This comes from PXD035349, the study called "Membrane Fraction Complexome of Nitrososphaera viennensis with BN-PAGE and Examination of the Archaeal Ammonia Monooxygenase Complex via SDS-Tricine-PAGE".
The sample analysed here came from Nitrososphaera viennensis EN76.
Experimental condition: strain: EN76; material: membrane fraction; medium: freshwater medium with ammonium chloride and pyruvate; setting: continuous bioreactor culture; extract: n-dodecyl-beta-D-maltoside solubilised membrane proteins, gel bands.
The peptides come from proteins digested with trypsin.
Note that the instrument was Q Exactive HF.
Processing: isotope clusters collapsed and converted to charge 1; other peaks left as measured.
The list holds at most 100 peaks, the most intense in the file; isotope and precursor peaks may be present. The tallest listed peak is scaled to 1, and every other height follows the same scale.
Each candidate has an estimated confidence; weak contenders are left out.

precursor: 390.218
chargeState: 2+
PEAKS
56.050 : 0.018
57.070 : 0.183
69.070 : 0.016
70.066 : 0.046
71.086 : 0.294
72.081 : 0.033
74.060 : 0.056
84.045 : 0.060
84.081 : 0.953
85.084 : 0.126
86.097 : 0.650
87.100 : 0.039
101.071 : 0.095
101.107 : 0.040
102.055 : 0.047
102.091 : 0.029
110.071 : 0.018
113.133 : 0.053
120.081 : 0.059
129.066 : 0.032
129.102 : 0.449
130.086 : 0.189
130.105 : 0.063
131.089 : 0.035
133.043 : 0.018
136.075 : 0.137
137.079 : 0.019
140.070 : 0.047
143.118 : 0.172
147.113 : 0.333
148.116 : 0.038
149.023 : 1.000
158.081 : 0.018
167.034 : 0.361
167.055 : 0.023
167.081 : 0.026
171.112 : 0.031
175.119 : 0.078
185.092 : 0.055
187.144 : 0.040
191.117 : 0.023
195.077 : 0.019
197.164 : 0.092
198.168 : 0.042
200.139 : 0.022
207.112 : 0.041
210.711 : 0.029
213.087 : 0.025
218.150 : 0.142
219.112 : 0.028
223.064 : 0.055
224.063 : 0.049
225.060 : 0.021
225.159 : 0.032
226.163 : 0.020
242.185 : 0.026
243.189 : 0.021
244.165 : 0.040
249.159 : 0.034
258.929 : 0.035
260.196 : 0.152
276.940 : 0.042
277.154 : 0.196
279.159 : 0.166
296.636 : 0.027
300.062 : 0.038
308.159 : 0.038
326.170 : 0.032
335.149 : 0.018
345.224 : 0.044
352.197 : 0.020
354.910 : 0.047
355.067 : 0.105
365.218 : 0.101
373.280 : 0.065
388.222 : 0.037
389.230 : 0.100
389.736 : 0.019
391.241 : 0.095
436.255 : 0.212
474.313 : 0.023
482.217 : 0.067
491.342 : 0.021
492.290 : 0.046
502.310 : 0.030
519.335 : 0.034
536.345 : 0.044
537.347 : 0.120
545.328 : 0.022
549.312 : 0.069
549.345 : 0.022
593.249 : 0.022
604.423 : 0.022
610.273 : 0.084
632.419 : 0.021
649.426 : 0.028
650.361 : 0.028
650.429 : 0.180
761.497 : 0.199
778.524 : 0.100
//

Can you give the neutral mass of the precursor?
Mass (neutral) 778.421 Da, computed as (m/z − 1.00728) × 2.

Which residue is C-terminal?
Lysine, i.e. K.

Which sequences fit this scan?
1. ETIAFAK (very high, 99%)

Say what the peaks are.
147.113 [y1 +K], 218.150 [y2 +A], 365.218 [y3 +F], 436.255 [y4 +A], 129.102 [y1-H2O], 130.086 [y1-NH3], 200.139 [y2-H2O], 213.087 [b2-H2O], 326.170 [b3-H2O], 102.055 [a1], 74.060 [imm T], 84.045 [imm E-H2O], 84.081 [imm K-NH3], 86.097 [imm L/I], 101.107 [imm K], 120.081 [imm F], 85.084 [imm K-NH3 isotope], 87.100 [imm L/I isotope], 130.105 [y1-H2O isotope], 131.089 [y1-NH3 isotope], 148.116 [y1 isotope]

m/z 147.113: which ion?
Ion: y1. m/z: 147.113. Corresponds to the last residue (K), charge 1+.

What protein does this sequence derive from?
Putative NorQ like ATPase (NVIE_017710, A0A060HLD6), residues 228 to 234.